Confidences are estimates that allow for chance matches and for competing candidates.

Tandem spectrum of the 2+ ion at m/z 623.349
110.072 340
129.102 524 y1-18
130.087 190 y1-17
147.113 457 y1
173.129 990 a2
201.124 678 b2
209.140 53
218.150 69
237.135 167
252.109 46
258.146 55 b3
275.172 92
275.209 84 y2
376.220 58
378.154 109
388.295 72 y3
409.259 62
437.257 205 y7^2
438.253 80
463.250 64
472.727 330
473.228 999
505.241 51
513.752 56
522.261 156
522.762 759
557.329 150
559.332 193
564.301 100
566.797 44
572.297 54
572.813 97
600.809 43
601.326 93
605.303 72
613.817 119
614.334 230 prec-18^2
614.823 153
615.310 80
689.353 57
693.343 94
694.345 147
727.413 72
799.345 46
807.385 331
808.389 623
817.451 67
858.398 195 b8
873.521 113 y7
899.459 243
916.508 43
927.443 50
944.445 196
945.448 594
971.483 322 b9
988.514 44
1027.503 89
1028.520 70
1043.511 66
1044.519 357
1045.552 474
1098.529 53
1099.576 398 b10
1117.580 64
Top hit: TVGDAREELKK
Assignment confidence: 0.99
Calculated mass: 1244.6725 Da | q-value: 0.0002 | From protein: CobQ/CobB/MinD/ParA nucleotide binding domain-containing protein (MMP0982, Q6LYK9) | Measured neutral mass: 1244.683 Da

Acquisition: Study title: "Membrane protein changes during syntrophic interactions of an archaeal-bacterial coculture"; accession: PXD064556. Organisms in this study: Nitratidesulfovibrio vulgaris str. Hildenborough and Methanococcus maripaludis S2. The sample: treatment: monoculture; material: whole cells; medium: CCMA medium, anaerobic, 37 °C; time: stationary phase. Proteolysis: trypsin. The measurements used Orbitrap Exploris 480 as the mass spectrometer and HCD for fragmentation.